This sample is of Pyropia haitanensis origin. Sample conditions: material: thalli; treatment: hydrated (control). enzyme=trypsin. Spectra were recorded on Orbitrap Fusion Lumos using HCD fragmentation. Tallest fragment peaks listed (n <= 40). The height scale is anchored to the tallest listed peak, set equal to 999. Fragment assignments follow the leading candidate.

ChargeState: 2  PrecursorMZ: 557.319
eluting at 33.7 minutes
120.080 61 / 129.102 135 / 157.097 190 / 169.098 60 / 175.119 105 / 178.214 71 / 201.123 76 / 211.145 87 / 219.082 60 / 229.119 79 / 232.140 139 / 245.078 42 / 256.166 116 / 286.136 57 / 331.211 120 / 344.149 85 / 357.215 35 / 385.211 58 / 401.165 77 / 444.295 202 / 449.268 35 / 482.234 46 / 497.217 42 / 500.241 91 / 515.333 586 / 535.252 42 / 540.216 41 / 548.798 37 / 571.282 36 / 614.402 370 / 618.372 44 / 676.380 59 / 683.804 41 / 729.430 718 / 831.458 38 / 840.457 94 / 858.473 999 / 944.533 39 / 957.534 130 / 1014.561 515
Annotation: 858.47 y8, 729.43 y7, 515.33 y5, 1014.56 y10, 614.40 y6, 444.30 y4, 157.10 b2, 232.14 y2, 129.10 a2, 957.53 y9, 331.21 y3, 256.17 b3, 175.12 y1, 840.46 y8-H2O, 500.24 b5, 344.15 int VED, 229.12 int VE, 201.12 int VE-CO, 385.21 b4, 245.08 int ED, 357.22 a4
Plausible peptides: {"VGVEDVALVGR": "almost certain"}
Molecular formula: C48H84N14O16 | Matched intensity: 83% | Bond coverage: 10 of 10 | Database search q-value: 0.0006 | Source protein: Uncharacterized protein (I4F81_007655, A0ACC3C4S9) | Measured neutral mass: 1112.623 Da | Order not shown by the fragments: none